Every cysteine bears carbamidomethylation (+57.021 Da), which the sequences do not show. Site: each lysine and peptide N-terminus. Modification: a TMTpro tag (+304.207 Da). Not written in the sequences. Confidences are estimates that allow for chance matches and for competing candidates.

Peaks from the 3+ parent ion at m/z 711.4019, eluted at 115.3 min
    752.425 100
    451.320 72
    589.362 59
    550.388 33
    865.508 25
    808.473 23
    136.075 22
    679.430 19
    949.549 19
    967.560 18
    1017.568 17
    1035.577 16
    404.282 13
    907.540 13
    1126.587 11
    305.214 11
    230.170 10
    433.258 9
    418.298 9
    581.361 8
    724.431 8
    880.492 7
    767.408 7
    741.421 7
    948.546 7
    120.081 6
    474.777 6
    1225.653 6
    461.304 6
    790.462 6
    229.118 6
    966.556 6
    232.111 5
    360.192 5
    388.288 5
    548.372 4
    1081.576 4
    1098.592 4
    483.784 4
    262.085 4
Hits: {"VGQYLTCVVEEVK": "near certain"}
Calculated mass: 2131.1844 Da
Precursor mass error: -0.3 ppm
Share of listed intensity explained: 73%
Cleavages seen: 12 of 12
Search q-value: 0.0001
Organism: Mus musculus
Fragment matches: b4 (752.425), y1 (451.320), b3 (589.362), y2 (550.388), b5 (865.508), y4 (808.473), Y immonium (136.075), y3 (679.430), b1 (404.282), y5 (907.540), b7 (1126.587), whole tag (305.214), a4 (724.431), b6-H2O (948.546), b8 (1225.653), b2 (461.304), y4-H2O (790.462), int(VE) (229.118), b6 (966.556), a7 (1098.592), int(TC) (262.085)

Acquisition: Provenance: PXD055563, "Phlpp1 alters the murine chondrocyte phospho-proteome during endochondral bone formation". The material is from Mus musculus. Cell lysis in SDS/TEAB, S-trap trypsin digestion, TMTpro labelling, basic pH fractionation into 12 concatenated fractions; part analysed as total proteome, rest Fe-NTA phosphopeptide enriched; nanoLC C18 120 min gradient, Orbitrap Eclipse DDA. Conditions of this sample: material: chondrocytes; extract: total protein (unenriched); fraction: 08. Protein digestion was performed with trypsin.